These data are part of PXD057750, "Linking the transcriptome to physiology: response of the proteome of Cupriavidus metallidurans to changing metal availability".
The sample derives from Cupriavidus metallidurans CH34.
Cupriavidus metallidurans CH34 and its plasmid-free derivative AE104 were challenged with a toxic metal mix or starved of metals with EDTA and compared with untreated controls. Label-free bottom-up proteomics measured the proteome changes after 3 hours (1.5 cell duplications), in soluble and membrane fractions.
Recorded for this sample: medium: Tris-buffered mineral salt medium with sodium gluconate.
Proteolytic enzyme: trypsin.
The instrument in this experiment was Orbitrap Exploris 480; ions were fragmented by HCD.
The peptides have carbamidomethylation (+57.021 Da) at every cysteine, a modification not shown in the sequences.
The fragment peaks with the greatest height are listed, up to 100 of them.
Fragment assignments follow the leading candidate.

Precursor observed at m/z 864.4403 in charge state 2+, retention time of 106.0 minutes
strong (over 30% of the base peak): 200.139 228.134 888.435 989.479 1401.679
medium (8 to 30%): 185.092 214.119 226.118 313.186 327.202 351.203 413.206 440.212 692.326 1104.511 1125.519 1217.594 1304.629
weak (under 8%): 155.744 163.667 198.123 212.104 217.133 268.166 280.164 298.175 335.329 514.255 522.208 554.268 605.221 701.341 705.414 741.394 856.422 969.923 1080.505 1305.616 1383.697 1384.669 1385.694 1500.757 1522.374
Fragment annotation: 888.435 [y8]; 989.479 [y9]; 1104.511 [y10]; 1217.594 [y11]; 1304.629 [y12]; 1401.679 [y13]; 701.341 [y13(2+)]; 1500.757 [y14]; 228.134 [b2]; 327.202 [b3]; 200.139 [a2]; 185.092 [internal PS]; 280.164 [internal PSL-18]; 298.175 [internal PSL]; 413.206 [internal PSLD]
Possible identities:
- NIVPSLDTPVCQASAR [0.99]
PTMs: only the fixed ones | Theoretical neutral mass: 1726.8672 Da | Mass error: -0.7 ppm | Share of listed intensity explained: 68% | Backbone bonds with an ion: 7 of 15 | Protein: Thiol peroxidase (tpx, Q1LIT6) | Location: 50-65 | Protein's organism: Cupriavidus metallidurans | Observed mass: 1726.866 Da | Specificity: one end was not made by the enzyme | Residues the ladder does not order: N1-I2, P9-R16